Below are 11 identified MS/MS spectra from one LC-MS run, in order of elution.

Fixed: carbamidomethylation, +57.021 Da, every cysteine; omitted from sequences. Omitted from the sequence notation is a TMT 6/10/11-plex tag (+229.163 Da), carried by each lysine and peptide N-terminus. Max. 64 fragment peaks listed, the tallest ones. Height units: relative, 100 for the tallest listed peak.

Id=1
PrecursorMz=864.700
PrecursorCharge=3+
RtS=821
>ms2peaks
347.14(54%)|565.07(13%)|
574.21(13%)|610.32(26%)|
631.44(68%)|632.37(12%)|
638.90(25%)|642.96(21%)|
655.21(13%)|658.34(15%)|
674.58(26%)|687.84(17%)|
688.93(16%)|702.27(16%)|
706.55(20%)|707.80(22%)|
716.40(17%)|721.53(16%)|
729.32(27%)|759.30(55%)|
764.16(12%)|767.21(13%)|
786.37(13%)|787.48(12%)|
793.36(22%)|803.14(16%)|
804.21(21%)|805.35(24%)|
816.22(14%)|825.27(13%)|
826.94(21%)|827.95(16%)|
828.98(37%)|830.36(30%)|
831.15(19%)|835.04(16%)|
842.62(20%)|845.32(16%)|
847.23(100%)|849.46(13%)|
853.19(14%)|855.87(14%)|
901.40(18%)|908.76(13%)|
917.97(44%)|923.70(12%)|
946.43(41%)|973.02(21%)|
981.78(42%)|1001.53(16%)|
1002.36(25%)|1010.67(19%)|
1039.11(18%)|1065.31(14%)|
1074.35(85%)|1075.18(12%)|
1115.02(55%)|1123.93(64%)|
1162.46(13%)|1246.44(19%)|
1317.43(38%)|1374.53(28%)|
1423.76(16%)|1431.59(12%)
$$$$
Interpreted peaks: 658.34 -> b6, 729.32 -> b7 +A, 786.37 -> b8 +G, 901.40 -> b9 +D, 1246.44 -> b12 +DDD, 1317.43 -> b13 +A, 1374.53 -> b14 +G, 687.84 -> b14++, 1431.59 -> b15 +G, 716.40 -> b15++, 825.27 -> b17++ +CG, 917.97 -> b19++ +DA, 946.43 -> b20++ +G, 981.78 -> b21++ +A, 1010.67 -> b22++ +G, 1039.11 -> b23++ +G, 1074.35 -> b24++ +A, 1123.93 -> b25++ +V, 908.76 -> b19-H2O++, 973.02 -> b21-H2O++, 1065.31 -> b24-H2O++, 1115.02 -> b25-H2O++, 1001.53 -> y12 or b22-H2O++
Ranking:
* AAGGGDAGDDDDAGGCGDAGAGGAVNGR - 90%
Molecular formula: C95[13C]4H155N34[15N]O45S | Protein's organism: Homo sapiens

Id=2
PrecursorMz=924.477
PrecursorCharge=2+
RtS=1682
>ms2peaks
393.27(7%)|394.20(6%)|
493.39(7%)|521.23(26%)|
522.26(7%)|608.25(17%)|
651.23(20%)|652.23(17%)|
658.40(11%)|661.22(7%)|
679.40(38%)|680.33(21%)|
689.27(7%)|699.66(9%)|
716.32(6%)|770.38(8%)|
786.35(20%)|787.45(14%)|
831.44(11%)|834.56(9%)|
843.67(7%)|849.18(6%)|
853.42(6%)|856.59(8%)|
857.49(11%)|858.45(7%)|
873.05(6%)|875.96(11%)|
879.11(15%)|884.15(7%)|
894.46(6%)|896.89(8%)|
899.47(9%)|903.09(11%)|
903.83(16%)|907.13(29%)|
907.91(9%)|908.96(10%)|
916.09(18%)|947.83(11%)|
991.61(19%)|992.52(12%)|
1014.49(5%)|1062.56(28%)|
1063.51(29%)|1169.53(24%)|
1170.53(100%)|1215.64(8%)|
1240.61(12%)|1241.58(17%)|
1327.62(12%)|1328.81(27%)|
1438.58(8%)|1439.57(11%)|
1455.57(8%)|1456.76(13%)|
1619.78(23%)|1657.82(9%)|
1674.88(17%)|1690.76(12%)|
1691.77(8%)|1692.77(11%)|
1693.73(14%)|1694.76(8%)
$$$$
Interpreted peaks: 689.27 -> y6, 786.35 -> y7 +P, 857.49 -> y8 +A, 1169.53 -> y11 +PSQ, 1240.61 -> y12 +A, 1327.62 -> y13 +S, 1455.57 -> y14 +Q, 393.27 -> b1 +Y, 521.23 -> b2 +Q, 608.25 -> b3 +S, 679.40 -> b4 +A, 1062.56 -> b8, 1438.58 -> y14-NH3, 661.22 -> b4-H2O, 651.23 -> a4, 522.26 -> b2 iso1, 680.33 -> b4 iso1, 858.45 -> y8 iso1
Ranking:
* YQSAPSQAPGNTIER - 99%
Molecular formula: C76[13C]4H127N22[15N]O27 | Protein's organism: Homo sapiens

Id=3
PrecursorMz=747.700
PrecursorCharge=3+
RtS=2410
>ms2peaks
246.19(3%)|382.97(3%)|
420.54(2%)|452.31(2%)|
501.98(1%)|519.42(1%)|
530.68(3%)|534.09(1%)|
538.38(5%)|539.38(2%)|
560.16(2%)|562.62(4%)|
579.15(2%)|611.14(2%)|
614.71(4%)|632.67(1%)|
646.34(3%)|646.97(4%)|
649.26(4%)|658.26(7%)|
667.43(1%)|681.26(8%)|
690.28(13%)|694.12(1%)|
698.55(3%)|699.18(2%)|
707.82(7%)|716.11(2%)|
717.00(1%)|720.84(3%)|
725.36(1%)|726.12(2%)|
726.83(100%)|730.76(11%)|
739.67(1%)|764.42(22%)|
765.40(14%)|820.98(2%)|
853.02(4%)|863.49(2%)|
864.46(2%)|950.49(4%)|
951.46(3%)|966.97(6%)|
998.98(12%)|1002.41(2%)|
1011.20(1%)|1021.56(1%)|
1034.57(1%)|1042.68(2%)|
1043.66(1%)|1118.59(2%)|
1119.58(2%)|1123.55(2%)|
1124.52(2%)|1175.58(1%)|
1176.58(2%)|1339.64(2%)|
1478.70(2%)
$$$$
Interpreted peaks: 246.19 -> y2 +AR, 538.38 -> y4 +YE, 764.42 -> y6 +PE, 382.97 -> y6++, 863.49 -> y7 +V, 950.49 -> y8 +S, 1021.56 -> y9 +A, 1118.59 -> y10 +P, 452.31 -> b6++, 562.62 -> b8++ +YG, 646.34 -> b10++ +PA, 690.28 -> b11++ +S, 649.26 -> y5-H2O, 681.26 -> b11-H2O++ or b11-NH3++, 730.76 -> b12-H2O++ or b12-NH3++, 539.38 -> y4 iso1, 765.40 -> y6 iso1
Ranking:
* RPM[Oxidation]SGEYGPASVPEYEAR - 99%
Molecular formula: C94[13C]4H150N25[15N]O32S | Protein's organism: Homo sapiens

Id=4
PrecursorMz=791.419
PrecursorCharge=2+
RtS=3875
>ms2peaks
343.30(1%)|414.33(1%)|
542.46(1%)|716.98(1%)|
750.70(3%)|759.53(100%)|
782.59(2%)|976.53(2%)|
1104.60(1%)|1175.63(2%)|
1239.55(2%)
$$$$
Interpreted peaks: 343.30 -> b1 +L, 414.33 -> b2 +A, 542.46 -> b3 +Q, 759.53 -> b5-NH3
Ranking:
* LAQM[Oxidation]SICSSLAR - 90%
Molecular formula: C62[13C]4H117N18[15N]O21S2 | Protein's organism: Homo sapiens

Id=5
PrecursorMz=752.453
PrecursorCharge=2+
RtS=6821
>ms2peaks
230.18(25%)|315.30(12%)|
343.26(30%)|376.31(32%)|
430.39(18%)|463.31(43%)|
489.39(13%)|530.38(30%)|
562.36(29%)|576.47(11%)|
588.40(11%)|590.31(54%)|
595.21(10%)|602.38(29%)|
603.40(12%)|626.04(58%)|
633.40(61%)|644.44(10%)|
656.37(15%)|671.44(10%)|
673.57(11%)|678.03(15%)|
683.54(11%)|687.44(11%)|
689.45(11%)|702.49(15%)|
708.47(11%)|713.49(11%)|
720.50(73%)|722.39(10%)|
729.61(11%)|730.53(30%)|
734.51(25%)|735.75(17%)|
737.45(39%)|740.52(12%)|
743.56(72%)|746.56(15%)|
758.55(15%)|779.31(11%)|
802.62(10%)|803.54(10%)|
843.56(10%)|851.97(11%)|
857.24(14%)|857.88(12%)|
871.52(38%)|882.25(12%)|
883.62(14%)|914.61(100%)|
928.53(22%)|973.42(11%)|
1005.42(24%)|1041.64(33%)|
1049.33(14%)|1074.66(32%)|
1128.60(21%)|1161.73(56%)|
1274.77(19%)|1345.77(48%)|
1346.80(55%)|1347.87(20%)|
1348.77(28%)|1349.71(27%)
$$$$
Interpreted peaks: 376.31 -> y1 +K, 463.31 -> y2 +S, 576.47 -> y3 +I, 633.40 -> y4 +G, 746.56 -> y5 +L, 914.61 -> y7 +PA, 1074.66 -> y8 +C, 1161.73 -> y9 +S, 343.26 -> b1 +L, 430.39 -> b2 +S, 590.31 -> b3 +C, 687.44 -> b4 +P, 758.55 -> b5 +A, 871.52 -> b6 +L, 928.53 -> b7 +G, 1041.64 -> b8 +I, 1128.60 -> b9 +S, 315.30 -> a1, 562.36 -> a3, 843.56 -> a6, 743.56 -> precursor-H2O++
Ranking:
* LSCPALGISK - 99%
Molecular formula: C61[13C]8H120N14[15N]2O18S | Protein's organism: Homo sapiens

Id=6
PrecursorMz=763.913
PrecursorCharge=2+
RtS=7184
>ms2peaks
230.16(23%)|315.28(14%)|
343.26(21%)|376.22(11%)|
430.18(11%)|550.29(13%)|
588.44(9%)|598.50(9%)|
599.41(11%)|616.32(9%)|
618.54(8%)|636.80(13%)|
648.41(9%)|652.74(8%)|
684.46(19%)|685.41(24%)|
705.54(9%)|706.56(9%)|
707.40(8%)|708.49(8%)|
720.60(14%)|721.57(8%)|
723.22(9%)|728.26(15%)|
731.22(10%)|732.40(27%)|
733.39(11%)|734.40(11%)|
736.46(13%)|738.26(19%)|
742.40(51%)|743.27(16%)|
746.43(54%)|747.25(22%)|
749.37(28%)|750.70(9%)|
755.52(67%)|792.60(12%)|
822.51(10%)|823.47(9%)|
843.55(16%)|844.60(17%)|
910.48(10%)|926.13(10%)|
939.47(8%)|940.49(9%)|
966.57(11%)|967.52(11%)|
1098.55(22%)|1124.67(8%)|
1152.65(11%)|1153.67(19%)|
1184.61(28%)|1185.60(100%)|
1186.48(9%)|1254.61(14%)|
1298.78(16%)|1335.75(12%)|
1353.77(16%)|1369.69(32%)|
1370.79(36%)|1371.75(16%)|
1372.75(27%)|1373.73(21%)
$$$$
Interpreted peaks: 618.54 -> y5, 705.54 -> y6 +S, 792.60 -> y7 +S, 939.47 -> y8 +F, 1184.61 -> y11 +SGT, 343.26 -> b1 +I, 430.18 -> b2 +S, 588.44 -> b4 +GT, 822.51 -> b6 +FS, 966.57 -> b8 +SG, 1152.65 -> b9 +W, 315.28 -> a1
Ranking:
* ISGTFSSGWTVR - 90%
Molecular formula: C66[13C]4H108N17[15N]O20 | Protein's organism: Homo sapiens

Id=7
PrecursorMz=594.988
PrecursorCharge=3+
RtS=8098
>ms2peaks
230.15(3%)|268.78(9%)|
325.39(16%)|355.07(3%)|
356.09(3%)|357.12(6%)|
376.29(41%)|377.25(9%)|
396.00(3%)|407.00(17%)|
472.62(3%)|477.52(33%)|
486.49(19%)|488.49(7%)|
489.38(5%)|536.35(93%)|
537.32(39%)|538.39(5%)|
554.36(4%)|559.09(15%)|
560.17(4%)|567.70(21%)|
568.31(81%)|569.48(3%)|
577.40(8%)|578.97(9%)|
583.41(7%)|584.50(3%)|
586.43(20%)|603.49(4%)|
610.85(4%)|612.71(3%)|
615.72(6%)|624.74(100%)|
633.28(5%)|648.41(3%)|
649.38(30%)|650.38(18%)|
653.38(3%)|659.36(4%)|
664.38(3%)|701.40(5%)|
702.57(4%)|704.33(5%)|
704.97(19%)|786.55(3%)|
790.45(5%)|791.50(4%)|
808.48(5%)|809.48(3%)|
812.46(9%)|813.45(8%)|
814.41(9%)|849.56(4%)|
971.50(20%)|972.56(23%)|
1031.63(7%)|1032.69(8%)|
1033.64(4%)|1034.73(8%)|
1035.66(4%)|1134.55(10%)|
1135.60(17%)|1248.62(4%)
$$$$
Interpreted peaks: 376.29 -> y1 +K, 536.35 -> y2 +C, 268.78 -> y2++, 649.38 -> y3 +L, 325.39 -> y3++, 812.46 -> y4 +Y, 407.00 -> y4++, 488.49 -> y5++ +Y, 664.38 -> b4, 808.48 -> b6 +GS, 971.50 -> b7 +Y, 486.49 -> b7++, 1134.55 -> b8 +Y, 567.70 -> b8++, 624.74 -> b9++ +L, 704.33 -> b10++ +C, 790.45 -> b6-H2O, 477.52 -> b7-H2O++, 377.25 -> y1 iso1, 809.48 -> b6 iso1
Ranking:
* TSFVGSYYLCK - 99%
Molecular formula: C77[13C]8H129N15[15N]2O22S | Protein's organism: Homo sapiens

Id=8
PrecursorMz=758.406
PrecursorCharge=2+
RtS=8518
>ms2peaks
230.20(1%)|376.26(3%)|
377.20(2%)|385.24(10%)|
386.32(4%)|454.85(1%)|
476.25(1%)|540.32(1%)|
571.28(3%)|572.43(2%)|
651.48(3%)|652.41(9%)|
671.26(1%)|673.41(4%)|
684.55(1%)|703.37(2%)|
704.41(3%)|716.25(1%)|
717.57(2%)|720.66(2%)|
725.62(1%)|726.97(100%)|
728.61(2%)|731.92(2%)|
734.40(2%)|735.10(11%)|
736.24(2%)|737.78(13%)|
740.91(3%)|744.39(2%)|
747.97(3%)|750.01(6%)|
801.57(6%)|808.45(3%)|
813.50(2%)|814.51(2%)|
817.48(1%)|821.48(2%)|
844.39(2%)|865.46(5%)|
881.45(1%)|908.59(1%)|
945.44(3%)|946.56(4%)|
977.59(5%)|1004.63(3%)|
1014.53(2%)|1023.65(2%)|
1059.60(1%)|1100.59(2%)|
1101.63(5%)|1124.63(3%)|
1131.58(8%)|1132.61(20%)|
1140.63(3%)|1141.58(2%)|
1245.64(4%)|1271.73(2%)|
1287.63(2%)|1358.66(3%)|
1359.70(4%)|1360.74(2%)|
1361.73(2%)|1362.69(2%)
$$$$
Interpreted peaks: 385.24 -> y3 +LPR, 571.28 -> y5 +AD, 703.37 -> b4, 945.44 -> b6 +LE, 1131.58 -> b8 +AD, 386.32 -> y3 iso1
Ranking:
* WSAELEADLPR - 90%
Molecular formula: C65[13C]4H107N16[15N]O21 | Protein's organism: Homo sapiens

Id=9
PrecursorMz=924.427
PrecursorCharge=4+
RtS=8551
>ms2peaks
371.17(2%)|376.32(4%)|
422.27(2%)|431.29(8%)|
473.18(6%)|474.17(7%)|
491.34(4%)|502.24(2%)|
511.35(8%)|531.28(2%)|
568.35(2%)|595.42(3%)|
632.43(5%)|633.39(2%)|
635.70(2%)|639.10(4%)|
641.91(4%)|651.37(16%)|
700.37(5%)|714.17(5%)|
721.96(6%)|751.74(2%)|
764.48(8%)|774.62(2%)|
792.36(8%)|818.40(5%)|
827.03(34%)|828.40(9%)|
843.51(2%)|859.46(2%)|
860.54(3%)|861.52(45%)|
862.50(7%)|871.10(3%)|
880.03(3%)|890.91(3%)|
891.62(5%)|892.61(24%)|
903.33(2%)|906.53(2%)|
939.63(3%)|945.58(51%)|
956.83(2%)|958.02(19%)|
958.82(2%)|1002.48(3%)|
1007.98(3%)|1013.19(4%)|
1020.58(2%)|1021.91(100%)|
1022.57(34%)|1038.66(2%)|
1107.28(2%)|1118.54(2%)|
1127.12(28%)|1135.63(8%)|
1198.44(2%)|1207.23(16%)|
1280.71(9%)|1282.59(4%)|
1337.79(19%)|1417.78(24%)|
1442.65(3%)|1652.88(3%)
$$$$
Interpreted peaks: 376.32 -> y1 +K, 491.34 -> y2 +D, 651.37 -> y3 +C, 764.48 -> y4 +I, 861.52 -> y5 +P, 431.29 -> y5++, 511.35 -> y6++ +C, 1135.63 -> y7 +N, 568.35 -> y7++, 1282.59 -> y8 +F, 641.91 -> y8++, 1442.65 -> y9 +C, 721.96 -> y9++, 1652.88 -> y11 +PL, 827.03 -> y11++, 531.28 -> b3 +ADD, 700.37 -> b10++, 828.40 -> b12++ +QQ, 892.61 -> b13++ +Q, 958.02 -> b14++ +M, 1021.91 -> b15++ +Q, 1127.12 -> b17++ +PL, 1207.23 -> b18++ +C, 1280.71 -> b19++ +F, 1337.79 -> b20++ +N, 1417.78 -> b21++ +C, 843.51 -> y5-H2O, 1013.19 -> b15-H2O++, 862.50 -> y5 iso1
Ranking:
* ADDICDHTLEQQQMQPLCFNCPICDK - 99%
Molecular formula: C148[13C]8H246N40[15N]2O51S5 | Protein's organism: Homo sapiens

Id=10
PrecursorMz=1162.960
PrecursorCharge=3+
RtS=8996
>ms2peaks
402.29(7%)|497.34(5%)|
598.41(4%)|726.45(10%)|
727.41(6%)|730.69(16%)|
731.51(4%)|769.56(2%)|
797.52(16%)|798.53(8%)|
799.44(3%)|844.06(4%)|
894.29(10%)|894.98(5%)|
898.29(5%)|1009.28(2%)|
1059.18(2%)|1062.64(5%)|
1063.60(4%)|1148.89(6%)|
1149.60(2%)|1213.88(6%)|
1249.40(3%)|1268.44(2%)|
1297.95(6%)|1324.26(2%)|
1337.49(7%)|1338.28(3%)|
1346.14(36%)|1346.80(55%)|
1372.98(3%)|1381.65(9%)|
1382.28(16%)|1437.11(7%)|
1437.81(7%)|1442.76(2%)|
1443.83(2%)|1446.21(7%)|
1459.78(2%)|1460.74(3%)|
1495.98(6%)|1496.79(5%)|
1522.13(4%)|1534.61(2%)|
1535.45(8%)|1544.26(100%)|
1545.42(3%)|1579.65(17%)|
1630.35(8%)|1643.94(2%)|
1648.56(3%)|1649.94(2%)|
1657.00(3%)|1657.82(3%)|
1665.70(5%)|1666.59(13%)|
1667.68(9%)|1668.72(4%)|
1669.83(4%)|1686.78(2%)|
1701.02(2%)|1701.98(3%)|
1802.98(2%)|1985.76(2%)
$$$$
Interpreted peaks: 497.34 -> y5, 1459.78 -> y14, 730.69 -> y14++, 894.29 -> y17++ +TPE, 1346.14 -> y26++, 1381.65 -> y27++ +A, 402.29 -> b2 +TA, 598.41 -> b4 +PV, 726.45 -> b5 +Q, 797.52 -> b6 +A, 1062.64 -> b9 +PPA, 1701.02 -> b15, 1495.98 -> b27++, 1544.26 -> b28++ +P, 1657.00 -> b31++ +PGA, 769.56 -> a6, 1063.60 -> b9 iso1
Ranking:
* TAPVQAPPAPVIVTETPEPAMTSGVYRPPGAR - 90%
Molecular formula: C153[13C]4H253N40[15N]O46S | Protein's organism: Homo sapiens

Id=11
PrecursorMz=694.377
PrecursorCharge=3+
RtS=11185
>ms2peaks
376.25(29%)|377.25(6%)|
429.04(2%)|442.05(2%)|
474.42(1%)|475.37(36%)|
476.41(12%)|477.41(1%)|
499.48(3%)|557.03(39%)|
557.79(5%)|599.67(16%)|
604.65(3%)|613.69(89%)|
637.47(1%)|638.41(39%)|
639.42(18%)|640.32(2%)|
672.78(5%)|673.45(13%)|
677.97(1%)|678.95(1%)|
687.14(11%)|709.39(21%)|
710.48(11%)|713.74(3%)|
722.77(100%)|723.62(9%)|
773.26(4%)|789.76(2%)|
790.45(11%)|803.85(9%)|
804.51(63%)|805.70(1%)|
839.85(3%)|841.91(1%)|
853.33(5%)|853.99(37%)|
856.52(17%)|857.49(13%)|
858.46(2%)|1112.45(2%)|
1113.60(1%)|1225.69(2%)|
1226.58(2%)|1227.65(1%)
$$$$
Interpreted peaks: 376.25 -> y1 +K, 475.37 -> y2 +V, 638.41 -> y3 +Y, 709.39 -> y4 +A, 856.52 -> y5 +F, 429.04 -> y5++, 499.48 -> b6++, 557.03 -> b7++ +D, 1225.69 -> b8 +I, 613.69 -> b8++, 687.14 -> b9++ +F, 722.77 -> b10++ +A, 803.85 -> b11++ +Y, 853.33 -> b12++ +V, 377.25 -> y1 iso1, 476.41 -> y2 iso1, 639.42 -> y3 iso1, 710.48 -> y4 iso1
Ranking:
* LHEICDDIFAYVK - 99%
Molecular formula: C90[13C]8H151N19[15N]2O26S | Protein's organism: Homo sapiens

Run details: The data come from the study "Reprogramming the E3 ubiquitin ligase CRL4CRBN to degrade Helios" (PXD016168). Sample species: Homo sapiens. Recorded for this sample: run type: fraction series; strain: Jurkat; material: cells; health: T-cell acute lymphoblastic leukemia cell line; time: 4 hours; tmt channels: vehicle (DMSO) x3, ALV1 1 µM, ALV2 1 µM; fraction: 7. Protein digestion was performed with trypsin. Peptides were fragmented with CID and the spectra were recorded on Orbitrap Fusion Lumos. Fragment masses are of low resolution, good to about 0.5 m/z.